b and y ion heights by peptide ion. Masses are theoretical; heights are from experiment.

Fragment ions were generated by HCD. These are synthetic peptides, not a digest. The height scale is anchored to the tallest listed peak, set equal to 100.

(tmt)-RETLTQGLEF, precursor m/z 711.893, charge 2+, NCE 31
166.086 11 y1
295.129 6 y2
386.271 3 b1
415.750 5 b5^2
465.234 1 y4
479.780 13 b6^2
508.290 66 b7^2
515.314 4 b2
564.832 58 b8^2
616.362 9 b3
629.354 100 b9^2
729.446 7 b4
830.493 8 b5
958.552 13 b6
1015.573 29 b7
1128.657 17 b8
1257.700 8 b9

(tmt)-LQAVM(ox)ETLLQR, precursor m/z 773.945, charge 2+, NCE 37
175.119 62 y1
303.178 10 y2
343.254 100 b1
416.262 10 y3
471.313 65 b2
529.346 16 y4
542.350 57 b3
630.393 36 y5
641.418 61 b4
759.436 17 y6
788.454 6 b5
906.471 2 y7
917.496 6 b6
1005.540 1 y8
1018.544 10 b7
1076.577 3 y9
1131.628 5 b8
1244.712 2 b9
1372.771 3 b10

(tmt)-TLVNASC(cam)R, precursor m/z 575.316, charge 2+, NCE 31
175.119 94 y1
331.218 78 b1
335.150 7 y2
422.182 7 y3
444.302 70 b2
493.219 12 y4
607.262 48 y5
657.413 71 b4
706.330 77 y6
728.450 100 b5
815.482 98 b6
819.414 96 y7
975.513 45 b7